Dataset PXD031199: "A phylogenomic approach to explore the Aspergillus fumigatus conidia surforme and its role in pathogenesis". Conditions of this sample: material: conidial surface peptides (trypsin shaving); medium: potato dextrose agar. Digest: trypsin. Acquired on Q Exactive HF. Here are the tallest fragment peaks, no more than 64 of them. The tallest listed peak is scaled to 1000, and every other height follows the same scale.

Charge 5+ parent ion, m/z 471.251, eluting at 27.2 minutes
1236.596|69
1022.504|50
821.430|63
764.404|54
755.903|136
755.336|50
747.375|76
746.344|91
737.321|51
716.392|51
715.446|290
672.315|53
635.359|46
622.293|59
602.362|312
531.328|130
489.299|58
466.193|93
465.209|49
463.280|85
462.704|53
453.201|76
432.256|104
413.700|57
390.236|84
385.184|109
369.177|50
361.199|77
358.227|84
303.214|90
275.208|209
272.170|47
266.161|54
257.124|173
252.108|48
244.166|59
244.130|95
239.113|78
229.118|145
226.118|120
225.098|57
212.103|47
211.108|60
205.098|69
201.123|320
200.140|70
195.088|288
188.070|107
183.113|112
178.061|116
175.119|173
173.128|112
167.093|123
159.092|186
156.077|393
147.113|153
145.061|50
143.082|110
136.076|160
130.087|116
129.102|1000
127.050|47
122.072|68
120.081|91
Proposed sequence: AAQGDLSAKPVRAPNEGSNVDKK
Match probability: 90%
Formula: C98H166N32O35
Explained intensity: 24%
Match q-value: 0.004
Fragment matches:
129.102: y(1)-H2O
130.087: y(1)-NH3
143.082: b(2)
147.113: y(1)
275.208: y(2)
390.236: y(3)
489.299: y(4)
755.903: y(14)^2